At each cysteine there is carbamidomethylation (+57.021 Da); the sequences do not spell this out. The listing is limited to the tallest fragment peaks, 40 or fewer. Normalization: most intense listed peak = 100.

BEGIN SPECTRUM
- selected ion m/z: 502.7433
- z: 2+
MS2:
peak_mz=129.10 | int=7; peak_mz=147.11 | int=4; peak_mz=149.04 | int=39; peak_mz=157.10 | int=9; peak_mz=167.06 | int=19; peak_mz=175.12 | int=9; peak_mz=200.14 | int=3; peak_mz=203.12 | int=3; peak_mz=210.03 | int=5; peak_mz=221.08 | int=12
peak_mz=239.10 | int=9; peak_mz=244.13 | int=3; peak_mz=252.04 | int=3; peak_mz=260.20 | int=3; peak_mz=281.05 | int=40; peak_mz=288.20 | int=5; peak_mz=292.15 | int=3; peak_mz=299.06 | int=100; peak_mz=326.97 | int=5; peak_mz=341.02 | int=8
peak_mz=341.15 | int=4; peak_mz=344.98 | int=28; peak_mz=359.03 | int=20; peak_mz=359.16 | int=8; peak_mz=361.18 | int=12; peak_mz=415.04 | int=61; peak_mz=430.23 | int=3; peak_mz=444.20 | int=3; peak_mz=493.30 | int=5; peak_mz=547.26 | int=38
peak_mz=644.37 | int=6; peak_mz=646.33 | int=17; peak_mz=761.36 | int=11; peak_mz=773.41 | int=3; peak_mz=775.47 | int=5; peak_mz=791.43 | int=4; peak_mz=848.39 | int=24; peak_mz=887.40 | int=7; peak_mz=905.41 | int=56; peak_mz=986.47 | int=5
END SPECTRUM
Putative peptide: VGSDVWGER
Confidence: 0.99
Competing matches: none
Chemical formula: C43H65N13O15
Calculated monoisotopic mass: 1003.4723 Da
Precursor error: -0.3 ppm
Explained intensity: 34%
Backbone bonds with an ion: 7 of 8
Source protein: Coiled-coil domain-containing protein 71L (CCDC71L, Q8N9Z2)
Measured neutral mass: 1003.472 Da
Order not fixed by the main ion series: G7-E8
Ions assigned: 129.10 a2, 157.10 b2, 175.12 y1, 244.13 b3, 341.15 b4-H2O, 359.16 b4, 361.18 y3, 444.20 y8-H2O²⁺, 547.26 y4, 646.33 y5, 761.36 y6, 848.39 y7, 887.40 y8-H2O, 905.41 y8

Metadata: Species in the dataset: Homo sapiens and Mus musculus. Sample details: material: spermatogonia cell line lysate; treatment: anti-WSB2 pull-down. Peptides were produced with trypsin as the protease. Instrument of acquisition: Orbitrap Fusion Lumos. Fragment peaks have been charge-reduced to 1+ wherever their charge could be determined.